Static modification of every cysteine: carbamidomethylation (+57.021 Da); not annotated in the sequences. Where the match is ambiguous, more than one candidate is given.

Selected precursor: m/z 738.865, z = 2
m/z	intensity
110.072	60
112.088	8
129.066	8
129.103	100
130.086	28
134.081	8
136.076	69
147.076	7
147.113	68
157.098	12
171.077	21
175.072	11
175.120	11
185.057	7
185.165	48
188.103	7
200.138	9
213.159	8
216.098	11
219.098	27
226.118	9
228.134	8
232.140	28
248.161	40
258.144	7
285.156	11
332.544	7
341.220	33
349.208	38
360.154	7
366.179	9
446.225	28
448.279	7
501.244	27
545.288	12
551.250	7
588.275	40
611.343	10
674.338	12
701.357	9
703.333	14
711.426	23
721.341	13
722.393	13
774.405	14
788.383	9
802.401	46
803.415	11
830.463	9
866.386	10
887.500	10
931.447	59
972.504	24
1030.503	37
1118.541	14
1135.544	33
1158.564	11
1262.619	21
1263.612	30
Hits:
1. DSGSDKLYYVTTK (confidence 99%)
Explained intensity: 33% | Cleavages seen: 7 of 12 | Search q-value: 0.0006 | Protein: CST complex subunit STN1 (Stn1, Q8K2X3) | Residues: 294-306 | Species: Mus musculus | Measured neutral mass: 1475.715 Da
Fragment ions:
129.103: y1-H2O
130.086: y1-NH3
136.076: immonium Y
147.113: y1
175.072: a2
185.057: b2-H2O
248.161: y2
349.208: y3
448.279: y4
611.343: y5
703.333: b7
774.405: y6
866.386: b8
887.500: y7

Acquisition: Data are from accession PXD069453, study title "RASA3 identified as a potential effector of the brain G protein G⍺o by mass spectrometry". Sample species: Mus musculus. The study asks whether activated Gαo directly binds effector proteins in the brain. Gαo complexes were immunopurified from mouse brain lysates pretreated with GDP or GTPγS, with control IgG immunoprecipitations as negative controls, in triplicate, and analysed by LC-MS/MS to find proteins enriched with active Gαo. Experimental condition: material: whole brain lysate immunoprecipitate; treatment: control IgG IP; extract: gel plug in-gel tryptic digest. The digesting enzyme was trypsin. Instrument = Q Exactive Plus.